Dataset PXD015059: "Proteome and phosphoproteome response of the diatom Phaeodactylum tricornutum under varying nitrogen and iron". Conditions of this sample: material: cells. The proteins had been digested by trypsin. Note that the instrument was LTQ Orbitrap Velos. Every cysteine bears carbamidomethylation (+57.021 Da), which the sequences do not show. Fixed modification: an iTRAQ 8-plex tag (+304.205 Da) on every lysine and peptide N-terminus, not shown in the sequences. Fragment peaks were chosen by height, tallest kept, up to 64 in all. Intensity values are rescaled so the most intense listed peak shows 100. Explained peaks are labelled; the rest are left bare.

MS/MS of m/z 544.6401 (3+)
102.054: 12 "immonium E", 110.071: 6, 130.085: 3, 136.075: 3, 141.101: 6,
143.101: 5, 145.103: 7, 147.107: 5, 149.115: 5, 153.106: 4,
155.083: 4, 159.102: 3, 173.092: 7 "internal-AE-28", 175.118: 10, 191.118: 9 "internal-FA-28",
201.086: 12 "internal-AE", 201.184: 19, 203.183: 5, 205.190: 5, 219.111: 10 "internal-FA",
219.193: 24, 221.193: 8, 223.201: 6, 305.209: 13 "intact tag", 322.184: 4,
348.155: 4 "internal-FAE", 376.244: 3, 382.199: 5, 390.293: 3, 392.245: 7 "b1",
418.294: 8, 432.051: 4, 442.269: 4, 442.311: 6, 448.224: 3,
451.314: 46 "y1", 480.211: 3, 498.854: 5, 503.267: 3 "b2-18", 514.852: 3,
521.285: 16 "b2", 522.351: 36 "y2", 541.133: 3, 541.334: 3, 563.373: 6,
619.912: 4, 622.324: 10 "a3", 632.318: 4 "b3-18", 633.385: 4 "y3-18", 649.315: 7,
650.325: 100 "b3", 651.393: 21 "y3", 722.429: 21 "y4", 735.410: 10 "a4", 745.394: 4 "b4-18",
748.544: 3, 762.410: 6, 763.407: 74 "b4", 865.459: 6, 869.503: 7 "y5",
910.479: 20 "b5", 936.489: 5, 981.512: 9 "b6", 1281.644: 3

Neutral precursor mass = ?
Neutral mass: 1630.898 Da; formula: (m/z − 1.00728) × 3.

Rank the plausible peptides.
* SEEIFAEAK - 0.99